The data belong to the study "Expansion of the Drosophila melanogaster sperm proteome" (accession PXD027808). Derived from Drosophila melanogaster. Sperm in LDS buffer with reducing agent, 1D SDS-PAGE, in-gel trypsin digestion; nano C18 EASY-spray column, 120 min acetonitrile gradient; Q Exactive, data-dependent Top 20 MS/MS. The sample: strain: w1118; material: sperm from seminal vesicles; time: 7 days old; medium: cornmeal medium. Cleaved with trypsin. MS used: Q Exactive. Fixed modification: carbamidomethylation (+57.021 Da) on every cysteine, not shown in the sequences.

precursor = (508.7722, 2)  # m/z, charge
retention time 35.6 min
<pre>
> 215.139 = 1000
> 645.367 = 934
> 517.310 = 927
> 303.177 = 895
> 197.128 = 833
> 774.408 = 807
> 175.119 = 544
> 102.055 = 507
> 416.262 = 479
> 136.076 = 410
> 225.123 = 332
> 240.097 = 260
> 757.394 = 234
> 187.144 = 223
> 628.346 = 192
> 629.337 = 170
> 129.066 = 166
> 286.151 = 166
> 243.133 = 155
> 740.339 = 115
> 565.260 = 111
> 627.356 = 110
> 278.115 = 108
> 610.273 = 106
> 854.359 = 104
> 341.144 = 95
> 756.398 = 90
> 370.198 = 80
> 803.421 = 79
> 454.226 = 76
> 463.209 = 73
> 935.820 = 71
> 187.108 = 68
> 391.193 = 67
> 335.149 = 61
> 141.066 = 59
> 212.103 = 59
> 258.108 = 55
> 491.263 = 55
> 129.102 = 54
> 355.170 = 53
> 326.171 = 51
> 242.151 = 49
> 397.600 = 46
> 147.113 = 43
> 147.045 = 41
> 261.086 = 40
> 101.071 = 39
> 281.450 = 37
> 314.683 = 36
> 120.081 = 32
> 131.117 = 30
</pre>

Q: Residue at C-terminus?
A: The residue is arginine (R).

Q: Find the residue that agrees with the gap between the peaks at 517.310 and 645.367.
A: The residue matching the gap of 128.057 is glutamine (Q), residue mass 128.059.

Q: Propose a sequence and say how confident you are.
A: ELEQTIQR (near certain, 99%)

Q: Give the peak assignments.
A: {"a2": 215.139, "y5": 645.367, "y4": 517.310, "y2": 303.177, "y6": 774.408, "y1": 175.119, "a1": 102.055, "y3": 416.262, "b2-H2O": 225.123, "internal-EQ-H2O": 240.097, "y5-NH3": 628.346, "y2-NH3": 286.151, "b2": 243.133, "y5-H2O": 627.356, "y6-H2O": 756.398, "internal-EQ": 258.108, "internal-IQ": 242.151, "immonium Q": 101.071}

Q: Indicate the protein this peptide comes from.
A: Myosin heavy chain, muscle (Mhc, P05661), residues 1074 to 1081; the same sequence is also encoded elsewhere (other genes: 2).